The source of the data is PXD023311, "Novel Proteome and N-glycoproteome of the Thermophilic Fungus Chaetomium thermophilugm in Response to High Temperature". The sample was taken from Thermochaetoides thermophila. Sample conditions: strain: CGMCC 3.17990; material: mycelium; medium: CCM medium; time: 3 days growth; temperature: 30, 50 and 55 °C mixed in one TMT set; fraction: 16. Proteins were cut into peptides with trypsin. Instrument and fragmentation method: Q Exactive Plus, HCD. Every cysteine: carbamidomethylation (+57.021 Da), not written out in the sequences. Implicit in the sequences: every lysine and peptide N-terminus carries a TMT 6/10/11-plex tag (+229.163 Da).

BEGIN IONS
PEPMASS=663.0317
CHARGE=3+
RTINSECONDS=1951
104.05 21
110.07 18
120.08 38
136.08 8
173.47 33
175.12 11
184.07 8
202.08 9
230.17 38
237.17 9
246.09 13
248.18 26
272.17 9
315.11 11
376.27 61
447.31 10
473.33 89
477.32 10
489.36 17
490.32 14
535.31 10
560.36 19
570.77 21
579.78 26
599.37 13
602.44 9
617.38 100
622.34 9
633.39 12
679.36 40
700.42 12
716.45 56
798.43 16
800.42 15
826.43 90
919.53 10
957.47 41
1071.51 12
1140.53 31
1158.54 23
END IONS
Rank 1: TGFSGFMNSLVGSPK (0.90)
PTMs: only the fixed ones
Mass error: +4.1 ppm
Share of listed intensity explained: 76%
Bond coverage: 13 of 14
Protein: non-specific serine/threonine protein kinase (CTHT_0044110, G0S907)
Taxon: Chaetomium thermophilum
Annotated peaks:
104.05  Imm-M
120.08  Imm-F
184.07  int NS-H2O
202.08  int NS
230.17  whole tag
237.17  y2++
246.09  int MN
272.17  y3-NH3++
376.27  y1
473.33  y2
535.31  b3
560.36  y3
599.37  y4-H2O
617.38  y4
622.34  b4
679.36  b5
716.45  y5
798.43  a6
800.42  y13++
826.43  b6
957.47  b7
1071.51  b8
1140.53  b9-H2O
1158.54  b9